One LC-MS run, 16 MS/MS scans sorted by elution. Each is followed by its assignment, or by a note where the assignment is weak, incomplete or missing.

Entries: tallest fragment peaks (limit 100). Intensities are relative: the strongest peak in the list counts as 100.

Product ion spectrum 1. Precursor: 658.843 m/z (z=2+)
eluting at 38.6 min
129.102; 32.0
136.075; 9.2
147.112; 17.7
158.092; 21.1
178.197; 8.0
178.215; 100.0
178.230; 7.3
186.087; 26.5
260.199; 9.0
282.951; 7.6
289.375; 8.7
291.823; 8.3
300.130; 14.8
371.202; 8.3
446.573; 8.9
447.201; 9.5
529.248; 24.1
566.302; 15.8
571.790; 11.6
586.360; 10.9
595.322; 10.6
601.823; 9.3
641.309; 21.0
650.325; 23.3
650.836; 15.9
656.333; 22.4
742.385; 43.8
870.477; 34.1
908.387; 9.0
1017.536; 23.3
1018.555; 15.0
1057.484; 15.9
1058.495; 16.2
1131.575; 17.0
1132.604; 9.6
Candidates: {"NANFKFTD[-18.0106]HLK": "low", "NANFKFT[-18.0106]DHLK": "very low"}
These differ only in where the modification sits.
Marked peaks under the best match: 147.112 (y1) | 260.199 (y2) | 595.322 (y5) | 742.385 (y6) | 870.477 (y7) | 1017.536 (y8) | 1131.575 (y9) | 566.302 (y9++) | 601.823 (y10++) | 186.087 (b2) | 300.130 (b3) | 447.201 (b4) | 1057.484 (b9) | 529.248 (b9++) | 129.102 (y1-H2O) | 158.092 (a2) | 650.325 (parent-NH3++) | 1058.495 (b9 M+1)

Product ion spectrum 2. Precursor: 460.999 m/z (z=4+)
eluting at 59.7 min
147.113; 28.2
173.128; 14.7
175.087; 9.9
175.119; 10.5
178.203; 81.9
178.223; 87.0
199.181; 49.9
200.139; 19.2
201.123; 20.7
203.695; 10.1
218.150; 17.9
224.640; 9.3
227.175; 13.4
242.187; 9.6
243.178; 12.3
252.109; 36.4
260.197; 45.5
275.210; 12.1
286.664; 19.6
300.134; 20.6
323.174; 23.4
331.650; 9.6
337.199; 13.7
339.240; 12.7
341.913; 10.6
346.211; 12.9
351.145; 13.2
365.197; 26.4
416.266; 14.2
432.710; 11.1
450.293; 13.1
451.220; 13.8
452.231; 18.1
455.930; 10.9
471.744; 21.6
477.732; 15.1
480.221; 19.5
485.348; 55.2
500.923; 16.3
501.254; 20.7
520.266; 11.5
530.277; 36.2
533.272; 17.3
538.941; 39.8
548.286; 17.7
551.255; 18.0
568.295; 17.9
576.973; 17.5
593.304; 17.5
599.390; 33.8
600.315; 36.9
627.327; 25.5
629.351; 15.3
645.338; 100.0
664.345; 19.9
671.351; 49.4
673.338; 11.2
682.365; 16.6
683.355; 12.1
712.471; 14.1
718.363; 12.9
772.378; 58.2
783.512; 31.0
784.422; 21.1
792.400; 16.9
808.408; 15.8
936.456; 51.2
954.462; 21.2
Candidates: {"ILGGHLDAKGSFPW[+15.9949]QAK": "moderate"}
Marked peaks: 147.113 (y1) | 218.150 (y2) | 346.211 (y3) | 548.286 (y4) | 645.338 (y5) | 323.174 (y5++) | 792.400 (y6) | 936.456 (y8) | 568.295 (y10++) | 682.365 (y12++) | 500.923 (y13+++) | 538.941 (y15+++) | 227.175 (b2) | 200.139 (y2-H2O) | 201.123 (y2-NH3) | 673.338 (y12-H2O++) | 199.181 (a2) | 252.109 (internal GGH) | 501.254 (y13+++ M+1)

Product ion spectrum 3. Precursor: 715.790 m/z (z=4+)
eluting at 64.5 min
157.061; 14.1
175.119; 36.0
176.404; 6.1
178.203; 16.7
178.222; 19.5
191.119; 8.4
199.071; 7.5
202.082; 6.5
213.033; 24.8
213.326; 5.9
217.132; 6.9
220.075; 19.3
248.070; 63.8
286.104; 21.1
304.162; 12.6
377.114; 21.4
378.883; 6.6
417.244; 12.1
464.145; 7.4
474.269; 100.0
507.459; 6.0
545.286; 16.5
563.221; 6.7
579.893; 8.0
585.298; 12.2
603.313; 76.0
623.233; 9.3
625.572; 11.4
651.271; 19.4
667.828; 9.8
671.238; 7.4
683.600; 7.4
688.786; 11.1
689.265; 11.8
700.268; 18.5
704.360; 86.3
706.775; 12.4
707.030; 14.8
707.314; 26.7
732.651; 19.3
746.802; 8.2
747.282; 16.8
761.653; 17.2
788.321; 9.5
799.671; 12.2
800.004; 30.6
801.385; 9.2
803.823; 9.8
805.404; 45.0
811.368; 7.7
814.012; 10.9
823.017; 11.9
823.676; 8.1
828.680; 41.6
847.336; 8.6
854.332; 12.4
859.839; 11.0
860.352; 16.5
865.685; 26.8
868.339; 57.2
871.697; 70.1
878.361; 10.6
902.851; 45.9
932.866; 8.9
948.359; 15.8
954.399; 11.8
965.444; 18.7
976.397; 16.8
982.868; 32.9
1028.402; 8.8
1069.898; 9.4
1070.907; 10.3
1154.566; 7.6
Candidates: none found

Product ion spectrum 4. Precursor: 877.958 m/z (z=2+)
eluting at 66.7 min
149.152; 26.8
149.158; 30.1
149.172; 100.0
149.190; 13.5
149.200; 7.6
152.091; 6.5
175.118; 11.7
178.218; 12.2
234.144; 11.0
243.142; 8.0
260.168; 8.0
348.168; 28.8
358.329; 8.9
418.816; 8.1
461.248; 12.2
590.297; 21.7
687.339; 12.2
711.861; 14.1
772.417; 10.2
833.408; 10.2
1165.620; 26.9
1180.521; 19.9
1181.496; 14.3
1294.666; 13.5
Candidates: {"[-18.0106]-EVHLEPHVQEIEVSK": "low"}
Marked peaks: 234.144 (y2) | 1165.620 (y10) | 1294.666 (y11) | 348.168 (b3) | 461.248 (b4) | 590.297 (b5) | 687.339 (b6) | 711.861 (b12++)

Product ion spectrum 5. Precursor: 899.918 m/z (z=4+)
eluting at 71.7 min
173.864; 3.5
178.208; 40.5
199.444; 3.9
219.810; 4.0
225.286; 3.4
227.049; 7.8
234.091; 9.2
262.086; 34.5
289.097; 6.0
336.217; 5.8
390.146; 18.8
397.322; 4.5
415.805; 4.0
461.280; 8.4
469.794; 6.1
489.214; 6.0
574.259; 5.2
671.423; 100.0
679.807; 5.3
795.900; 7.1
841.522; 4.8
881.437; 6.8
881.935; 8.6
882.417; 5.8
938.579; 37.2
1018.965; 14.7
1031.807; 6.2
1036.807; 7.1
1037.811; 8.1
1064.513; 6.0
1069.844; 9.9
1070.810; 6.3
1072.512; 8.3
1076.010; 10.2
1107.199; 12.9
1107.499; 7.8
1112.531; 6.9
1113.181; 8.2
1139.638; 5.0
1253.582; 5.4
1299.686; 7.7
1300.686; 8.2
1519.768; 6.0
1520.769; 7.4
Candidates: {"TC[+57.0215]QVN[+0.9840]GRWSGQTAIC[+57.0215]DNGAGYC[+57.0215]SNPGIPIGTRK": "moderate", "TC[+57.0215]QVNGRWSGQTAIC[+57.0215]DN[+0.9840]GAGYC[+57.0215]SNPGIPIGTRK": "very low"}
These differ only in where the modification sits.
Marked peaks under the best match: 461.280 (y4) | 671.423 (y6) | 336.217 (y6++) | 841.522 (y8) | 938.579 (y9) | 469.794 (y9++) | 1139.638 (y11) | 1299.686 (y12) | 1519.768 (y14) | 795.900 (y15++) | 881.437 (y17++) | 1018.965 (y19++) | 1036.807 (y29+++) | 1069.844 (y30+++) | 1112.531 (y31+++) | 262.086 (b2) | 390.146 (b3) | 489.214 (b4) | 574.259 (b10++) | 679.807 (b12-H2O++) | 234.091 (a2) | 289.097 (internal C[+57.0215]Q) | 881.935 (y17++ M+1) | 1300.686 (y12 M+1) | 1520.769 (y14 M+1)

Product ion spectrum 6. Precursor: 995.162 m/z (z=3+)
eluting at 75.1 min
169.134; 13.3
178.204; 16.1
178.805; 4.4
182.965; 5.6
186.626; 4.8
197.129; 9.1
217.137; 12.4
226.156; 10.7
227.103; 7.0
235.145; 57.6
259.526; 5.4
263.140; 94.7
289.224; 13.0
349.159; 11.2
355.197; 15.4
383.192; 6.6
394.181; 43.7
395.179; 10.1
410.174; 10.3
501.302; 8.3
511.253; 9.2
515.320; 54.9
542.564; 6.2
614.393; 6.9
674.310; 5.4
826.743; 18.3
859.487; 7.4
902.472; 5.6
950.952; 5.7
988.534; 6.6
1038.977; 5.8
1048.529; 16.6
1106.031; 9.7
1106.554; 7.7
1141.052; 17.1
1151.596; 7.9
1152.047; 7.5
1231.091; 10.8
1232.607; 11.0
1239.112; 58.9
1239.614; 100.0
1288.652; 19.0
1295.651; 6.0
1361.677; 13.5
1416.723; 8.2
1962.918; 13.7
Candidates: {"YVMLPVADQYNC[+57.0215]IKHYEGSTVPEK[+14.0157]K": "moderate", "YVMLPVADQYNC[+57.0215]IKHYEGSTVPEKK[+14.0157]": "very low"}
These differ only in where the modification sits.
Marked peaks under the best match: 289.224 (y2) | 515.320 (y4) | 614.393 (y5) | 859.487 (y8) | 988.534 (y9) | 1151.596 (y10) | 1288.652 (y11) | 1141.052 (y19++) | 1239.112 (y21++) | 1295.651 (y22++) | 263.140 (b2) | 394.181 (b3) | 235.145 (a2) | 169.134 (internal PV-CO) | 197.129 (internal PV) | 227.103 (internal PE) | 383.192 (internal PVAD) | 511.253 (internal PVADQ) | 1239.614 (y21++ M+1)

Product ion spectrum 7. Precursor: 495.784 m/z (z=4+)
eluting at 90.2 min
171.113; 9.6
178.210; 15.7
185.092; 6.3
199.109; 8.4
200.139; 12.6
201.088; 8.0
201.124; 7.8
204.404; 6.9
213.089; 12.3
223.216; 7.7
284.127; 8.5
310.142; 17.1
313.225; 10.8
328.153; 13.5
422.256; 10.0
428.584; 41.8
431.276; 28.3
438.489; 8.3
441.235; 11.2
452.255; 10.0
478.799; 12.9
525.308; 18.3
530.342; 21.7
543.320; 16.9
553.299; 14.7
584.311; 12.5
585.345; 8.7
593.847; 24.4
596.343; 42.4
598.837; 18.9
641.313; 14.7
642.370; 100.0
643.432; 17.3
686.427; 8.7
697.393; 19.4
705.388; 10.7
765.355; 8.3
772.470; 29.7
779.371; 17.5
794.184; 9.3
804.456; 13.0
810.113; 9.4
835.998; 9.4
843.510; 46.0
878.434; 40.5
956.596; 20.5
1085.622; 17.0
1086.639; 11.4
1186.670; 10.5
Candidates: {"AKLPDATPTELAELVNK[+14.0157]R": "moderate", "AKLPDATPTELAELVNKR[+14.0157]": "very low"}
These differ only in where the modification sits.
Source protein: Vitamin D-binding protein (GC, F6WR51)
Marked peaks under the best match: 431.276 (y3) | 530.342 (y4) | 643.432 (y5) | 772.470 (y6) | 843.510 (y7) | 422.256 (y7++) | 956.596 (y8) | 478.799 (y8++) | 1085.622 (y9) | 543.320 (y9++) | 1186.670 (y10) | 593.847 (y10++) | 642.370 (y11++) | 428.584 (y11+++) | 200.139 (b2) | 313.225 (b3) | 525.308 (b5) | 596.343 (b6) | 697.393 (b7) | 171.113 (internal TP-CO) | 185.092 (internal PD-CO) | 199.109 (internal TP) | 201.088 (internal AE) | 213.089 (internal PD) | 284.127 (internal PDA) | 310.142 (internal PTE-H2O) | 328.153 (internal PTE) | 441.235 (internal PTEL) | 641.313 (internal PTELAE)

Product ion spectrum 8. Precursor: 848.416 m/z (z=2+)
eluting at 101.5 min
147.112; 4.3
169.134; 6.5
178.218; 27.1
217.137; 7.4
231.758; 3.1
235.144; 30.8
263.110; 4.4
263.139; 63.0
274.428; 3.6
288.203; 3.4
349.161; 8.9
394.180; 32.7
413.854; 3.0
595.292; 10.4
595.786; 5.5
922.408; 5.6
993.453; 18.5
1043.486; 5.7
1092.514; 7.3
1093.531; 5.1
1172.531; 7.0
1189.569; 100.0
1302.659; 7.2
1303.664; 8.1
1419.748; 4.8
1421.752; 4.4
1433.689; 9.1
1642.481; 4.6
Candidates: {"YVMLPVAD[-18.0106]QYNC[+57.0215]IK": "high"}
Order taken from the database: Y1-V2, D8-I13
Marked peaks: 147.112 (y1) | 922.408 (y7) | 993.453 (y8) | 1092.514 (y9) | 1189.569 (y10) | 595.292 (y10++) | 1302.659 (y11) | 1433.689 (y12) | 263.139 (b2) | 394.180 (b3) | 1172.531 (y10-NH3) | 235.144 (a2) | 1303.664 (y11 M+1)

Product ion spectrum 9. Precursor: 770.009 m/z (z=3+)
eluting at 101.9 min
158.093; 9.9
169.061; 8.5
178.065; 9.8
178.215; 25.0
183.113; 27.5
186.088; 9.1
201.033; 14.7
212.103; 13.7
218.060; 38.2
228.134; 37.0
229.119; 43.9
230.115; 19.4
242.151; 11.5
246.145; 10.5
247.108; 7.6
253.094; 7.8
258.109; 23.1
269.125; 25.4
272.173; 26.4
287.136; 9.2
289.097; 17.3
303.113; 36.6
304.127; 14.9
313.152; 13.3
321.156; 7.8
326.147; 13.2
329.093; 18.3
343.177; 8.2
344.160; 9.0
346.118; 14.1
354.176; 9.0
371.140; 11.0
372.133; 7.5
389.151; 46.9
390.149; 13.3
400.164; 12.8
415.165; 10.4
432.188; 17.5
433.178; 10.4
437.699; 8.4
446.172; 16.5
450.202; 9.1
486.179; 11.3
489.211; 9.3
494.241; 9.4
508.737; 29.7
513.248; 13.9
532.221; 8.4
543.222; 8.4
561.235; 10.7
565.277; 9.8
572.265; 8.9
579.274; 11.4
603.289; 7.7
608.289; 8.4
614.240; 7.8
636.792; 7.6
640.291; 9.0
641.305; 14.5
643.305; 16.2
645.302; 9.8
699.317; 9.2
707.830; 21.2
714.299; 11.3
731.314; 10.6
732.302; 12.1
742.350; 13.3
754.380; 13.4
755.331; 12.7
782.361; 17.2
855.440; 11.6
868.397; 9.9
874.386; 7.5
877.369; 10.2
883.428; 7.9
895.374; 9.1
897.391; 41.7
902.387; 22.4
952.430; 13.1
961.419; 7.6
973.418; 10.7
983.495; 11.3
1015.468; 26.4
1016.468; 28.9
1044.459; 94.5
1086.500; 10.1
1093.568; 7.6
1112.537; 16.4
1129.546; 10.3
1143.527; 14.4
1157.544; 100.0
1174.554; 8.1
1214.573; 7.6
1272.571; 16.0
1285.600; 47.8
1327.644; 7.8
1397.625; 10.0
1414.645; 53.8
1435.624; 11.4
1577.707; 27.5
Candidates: {"AAC[+57.0215]TQLHDFLQEYGT[-18.0106]QGC[+57.0215]QV": "moderate"}
Marked peaks: 246.145 (y2) | 731.314 (y7) | 303.113 (b3) | 532.221 (b5) | 645.302 (b6) | 782.361 (b7) | 897.391 (b8) | 1044.459 (b9) | 1157.544 (b10) | 579.274 (b10++) | 1285.600 (b11) | 643.305 (b11++) | 1414.645 (b12) | 707.830 (b12++) | 1577.707 (b13) | 228.134 (y2-H2O) | 229.119 (y2-NH3) | 389.151 (y3-NH3) | 446.172 (y4-NH3) | 1397.625 (b12-NH3) | 699.317 (b12-NH3++) | 1016.468 (a9) | 1129.546 (a10) | 269.125 (internal GT[-18.0106]Q) | 326.147 (internal GT[-18.0106]QG) | 346.118 (internal QGC[+57.0215]) | 400.164 (internal HDF) | 432.188 (internal YGT[-18.0106]Q) | 513.248 (internal LHDF)

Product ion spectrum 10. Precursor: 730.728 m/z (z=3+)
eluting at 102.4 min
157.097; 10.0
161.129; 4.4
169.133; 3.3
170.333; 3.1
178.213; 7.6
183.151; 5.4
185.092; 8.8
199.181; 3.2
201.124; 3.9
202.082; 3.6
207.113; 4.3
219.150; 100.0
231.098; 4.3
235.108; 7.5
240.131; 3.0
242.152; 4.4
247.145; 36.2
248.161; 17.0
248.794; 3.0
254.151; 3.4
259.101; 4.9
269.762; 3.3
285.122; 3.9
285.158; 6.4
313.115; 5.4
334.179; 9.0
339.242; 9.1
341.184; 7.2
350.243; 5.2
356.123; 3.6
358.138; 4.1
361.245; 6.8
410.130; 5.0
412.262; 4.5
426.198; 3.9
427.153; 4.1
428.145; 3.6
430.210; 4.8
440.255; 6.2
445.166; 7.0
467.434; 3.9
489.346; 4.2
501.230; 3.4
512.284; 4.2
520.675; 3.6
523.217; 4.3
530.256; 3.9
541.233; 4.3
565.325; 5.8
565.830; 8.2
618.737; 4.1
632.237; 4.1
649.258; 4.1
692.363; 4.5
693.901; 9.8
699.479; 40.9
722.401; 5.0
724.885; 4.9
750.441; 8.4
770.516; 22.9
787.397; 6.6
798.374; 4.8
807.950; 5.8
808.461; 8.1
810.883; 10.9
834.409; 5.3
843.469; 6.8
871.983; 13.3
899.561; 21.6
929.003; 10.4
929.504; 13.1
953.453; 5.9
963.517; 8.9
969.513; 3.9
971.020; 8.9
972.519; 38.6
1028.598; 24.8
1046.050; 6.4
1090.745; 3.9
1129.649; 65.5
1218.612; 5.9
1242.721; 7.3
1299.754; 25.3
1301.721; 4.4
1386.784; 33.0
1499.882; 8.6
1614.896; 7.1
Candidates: unassigned

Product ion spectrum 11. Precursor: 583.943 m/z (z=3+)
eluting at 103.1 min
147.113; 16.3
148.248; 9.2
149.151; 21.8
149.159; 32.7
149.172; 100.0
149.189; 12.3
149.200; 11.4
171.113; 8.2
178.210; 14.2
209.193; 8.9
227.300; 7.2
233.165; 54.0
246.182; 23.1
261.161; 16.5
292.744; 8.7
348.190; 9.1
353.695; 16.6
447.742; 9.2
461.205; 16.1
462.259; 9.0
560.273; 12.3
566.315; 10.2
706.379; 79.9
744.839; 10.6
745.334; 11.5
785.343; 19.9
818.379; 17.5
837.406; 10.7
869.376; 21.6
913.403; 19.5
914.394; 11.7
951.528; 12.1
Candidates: {"LFVTNGEQMPFSEVK and an aluminium ion in place of three protons (+23.958 Da), position not fixed by the fragments": "high"}
Marked peaks: 147.113 (y1) | 246.182 (y2) | 462.259 (y4) | 706.379 (y6) | 353.695 (y6++) | 745.334 (y13++) | 261.161 (b2) | 785.343 (b7) | 913.403 (b8) | 233.165 (a2) | 348.190 (internal FVT) | 461.205 (internal PFSE) | 560.273 (internal PFSEV)

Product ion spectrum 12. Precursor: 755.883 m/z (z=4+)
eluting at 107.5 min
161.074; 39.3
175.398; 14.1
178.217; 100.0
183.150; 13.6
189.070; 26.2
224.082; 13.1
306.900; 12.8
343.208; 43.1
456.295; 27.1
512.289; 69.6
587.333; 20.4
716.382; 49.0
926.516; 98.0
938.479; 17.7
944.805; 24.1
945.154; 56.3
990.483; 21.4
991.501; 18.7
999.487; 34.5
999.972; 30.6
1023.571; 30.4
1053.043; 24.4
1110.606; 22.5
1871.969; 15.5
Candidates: {"GMADQDGLKPIIDKPSEDSPPLEMLGPR[+14.0157]": "low"}
Marked peaks: 343.208 (y3) | 456.295 (y4) | 587.333 (y5) | 716.382 (y6) | 926.516 (y8) | 1023.571 (y9) | 512.289 (y9++) | 1110.606 (y10) | 1053.043 (y19++) | 189.070 (b2) | 999.487 (b19++) | 944.805 (b27+++) | 990.483 (b19-H2O++) | 161.074 (a2)

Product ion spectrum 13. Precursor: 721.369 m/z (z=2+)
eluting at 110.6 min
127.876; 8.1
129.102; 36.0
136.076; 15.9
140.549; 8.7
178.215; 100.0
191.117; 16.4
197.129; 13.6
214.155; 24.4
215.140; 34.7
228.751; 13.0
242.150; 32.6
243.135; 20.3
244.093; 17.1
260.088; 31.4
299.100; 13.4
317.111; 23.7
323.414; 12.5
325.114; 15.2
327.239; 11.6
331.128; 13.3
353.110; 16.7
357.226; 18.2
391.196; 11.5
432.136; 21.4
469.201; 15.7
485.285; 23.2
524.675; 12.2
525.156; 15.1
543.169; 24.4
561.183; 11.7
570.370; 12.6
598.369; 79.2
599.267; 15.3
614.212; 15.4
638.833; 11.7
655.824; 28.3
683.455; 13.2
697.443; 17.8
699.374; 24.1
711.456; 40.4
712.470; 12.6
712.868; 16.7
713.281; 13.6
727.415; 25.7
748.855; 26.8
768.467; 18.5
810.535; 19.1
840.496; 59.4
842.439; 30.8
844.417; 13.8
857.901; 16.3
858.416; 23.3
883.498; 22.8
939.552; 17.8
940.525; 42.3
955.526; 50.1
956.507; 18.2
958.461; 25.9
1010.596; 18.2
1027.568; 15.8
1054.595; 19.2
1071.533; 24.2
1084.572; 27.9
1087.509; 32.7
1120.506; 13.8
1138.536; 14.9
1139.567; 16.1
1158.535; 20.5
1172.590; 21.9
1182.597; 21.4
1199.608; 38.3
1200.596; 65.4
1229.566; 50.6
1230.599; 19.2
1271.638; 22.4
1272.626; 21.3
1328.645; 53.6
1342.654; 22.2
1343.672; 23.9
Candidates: {"IQIEDGSGDAVLS[-18.0106]R": "very low"}
Marked peaks: 357.226 (y3) | 699.374 (y7) | 958.461 (y10) | 1087.509 (y11) | 1200.596 (y12) | 1328.645 (y13) | 242.150 (b2) | 1182.597 (y12-H2O) | 655.824 (y13-H2O++) | 214.155 (a2) | 327.239 (a3) | 712.868 (parent-NH3++)

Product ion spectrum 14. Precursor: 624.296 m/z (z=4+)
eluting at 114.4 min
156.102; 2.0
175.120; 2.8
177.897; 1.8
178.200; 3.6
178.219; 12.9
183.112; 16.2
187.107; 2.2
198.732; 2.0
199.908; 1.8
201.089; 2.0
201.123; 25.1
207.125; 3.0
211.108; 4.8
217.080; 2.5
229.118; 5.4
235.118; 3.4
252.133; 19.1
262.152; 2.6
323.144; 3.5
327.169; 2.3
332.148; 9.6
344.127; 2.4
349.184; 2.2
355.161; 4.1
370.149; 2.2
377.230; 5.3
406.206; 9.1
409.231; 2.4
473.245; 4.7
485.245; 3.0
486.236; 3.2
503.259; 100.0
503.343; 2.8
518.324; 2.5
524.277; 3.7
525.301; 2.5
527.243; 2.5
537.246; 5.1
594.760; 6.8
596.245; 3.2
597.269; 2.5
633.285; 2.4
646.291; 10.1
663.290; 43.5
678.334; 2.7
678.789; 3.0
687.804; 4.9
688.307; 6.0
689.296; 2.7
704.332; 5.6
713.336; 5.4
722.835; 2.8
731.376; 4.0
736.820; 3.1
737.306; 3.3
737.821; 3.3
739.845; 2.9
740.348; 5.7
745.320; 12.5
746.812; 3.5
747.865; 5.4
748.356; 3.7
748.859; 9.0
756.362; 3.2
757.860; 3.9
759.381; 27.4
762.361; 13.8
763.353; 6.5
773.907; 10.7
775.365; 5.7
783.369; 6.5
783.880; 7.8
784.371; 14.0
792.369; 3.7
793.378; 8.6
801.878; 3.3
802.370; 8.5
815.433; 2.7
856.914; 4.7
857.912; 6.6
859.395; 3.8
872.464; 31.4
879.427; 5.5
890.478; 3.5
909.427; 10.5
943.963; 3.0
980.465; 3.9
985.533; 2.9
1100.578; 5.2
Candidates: {"EVGSPHGIILDSVDAAFVC[+57.0215]PGSSR and an aluminium ion in place of three protons (+23.958 Da), position not fixed by the fragments": "high"}
Marked peaks: 175.120 (y1) | 262.152 (y2) | 349.184 (y3) | 406.206 (y4) | 503.259 (y5) | 252.133 (y5++) | 663.290 (y6) | 332.148 (y6++) | 762.361 (y7) | 909.427 (y8) | 980.465 (y9) | 859.395 (y16++) | 229.118 (b2) | 890.478 (b9) | 757.860 (b15++) | 793.378 (b16++) | 485.245 (y5-H2O) | 486.236 (y5-NH3) | 323.144 (y6-H2O++) | 737.306 (y14-H2O++) | 211.108 (b2-H2O) | 355.161 (b4-H2O) | 646.291 (b7-H2O) | 759.381 (b8-H2O) | 872.464 (b9-H2O) | 713.336 (b14-H2O++) | 748.859 (b15-H2O++) | 784.371 (b16-H2O++) | 857.912 (b17-H2O++) | 201.123 (a2) | 187.107 (internal SV) | 207.125 (internal PH-CO) | 235.118 (internal PH)

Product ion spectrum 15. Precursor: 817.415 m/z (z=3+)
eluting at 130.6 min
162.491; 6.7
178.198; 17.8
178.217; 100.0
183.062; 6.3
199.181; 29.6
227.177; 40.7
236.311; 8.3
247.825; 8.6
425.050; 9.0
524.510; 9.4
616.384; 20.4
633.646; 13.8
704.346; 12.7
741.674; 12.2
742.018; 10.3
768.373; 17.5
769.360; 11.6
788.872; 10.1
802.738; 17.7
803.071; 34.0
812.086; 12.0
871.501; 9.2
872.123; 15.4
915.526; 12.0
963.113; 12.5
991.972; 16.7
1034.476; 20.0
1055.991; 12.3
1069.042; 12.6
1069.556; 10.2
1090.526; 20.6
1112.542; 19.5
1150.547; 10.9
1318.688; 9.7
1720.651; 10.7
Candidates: {"ILLQGTPVAQMTEDAIDAERLK, carrying a calcium ion in place of two protons (+37.947 Da) at an undetermined site": "low"}
Marked peaks: 616.384 (y5) | 915.526 (y8) | 991.972 (y18++) | 1055.991 (y19++) | 1112.542 (y20++) | 227.177 (b2) | 199.181 (a2)

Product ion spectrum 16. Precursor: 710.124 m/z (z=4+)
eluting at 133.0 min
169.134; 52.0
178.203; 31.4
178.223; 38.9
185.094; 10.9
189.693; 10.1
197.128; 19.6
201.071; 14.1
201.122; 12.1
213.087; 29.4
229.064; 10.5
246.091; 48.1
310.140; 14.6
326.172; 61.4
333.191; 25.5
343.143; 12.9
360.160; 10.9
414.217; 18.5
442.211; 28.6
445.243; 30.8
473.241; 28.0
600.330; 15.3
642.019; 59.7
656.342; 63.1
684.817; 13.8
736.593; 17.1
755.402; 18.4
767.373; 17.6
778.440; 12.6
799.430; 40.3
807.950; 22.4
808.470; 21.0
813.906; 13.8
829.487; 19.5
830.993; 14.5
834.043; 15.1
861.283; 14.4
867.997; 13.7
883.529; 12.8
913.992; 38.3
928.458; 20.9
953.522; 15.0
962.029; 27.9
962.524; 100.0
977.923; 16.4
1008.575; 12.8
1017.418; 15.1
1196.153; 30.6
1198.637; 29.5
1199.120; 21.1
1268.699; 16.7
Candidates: {"MNPVPDLFPPN[+0.9840]FKSQLQKVPPEWK": "moderate"}
Marked peaks: 333.191 (y2) | 656.342 (y5) | 755.402 (y6) | 807.950 (y13++) | 913.992 (y15++) | 962.524 (y16++) | 642.019 (y16+++) | 1198.637 (y20++) | 799.430 (y20+++) | 246.091 (b2) | 343.143 (b3) | 442.211 (b4) | 767.373 (b7) | 953.522 (y16-H2O++) | 229.064 (b2-NH3) | 414.217 (a4) | 169.134 (internal PV-CO) | 185.094 (internal PD-CO) | 197.128 (internal PV) | 213.087 (internal PD) | 310.140 (internal PPN[+0.9840]) | 326.172 (internal PDL) | 473.241 (internal PDLF)

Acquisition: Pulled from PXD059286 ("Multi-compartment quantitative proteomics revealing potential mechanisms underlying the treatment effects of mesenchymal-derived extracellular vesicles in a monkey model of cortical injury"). Origin (species): Macaca mulatta. Experimental condition: material: depleted plasma; health: cortical injury of primary motor cortex; time: 14 days after injury (before second infusion). Cleaved with trypsin. The spectra come from Orbitrap Fusion Lumos, and fragmentation was by HCD.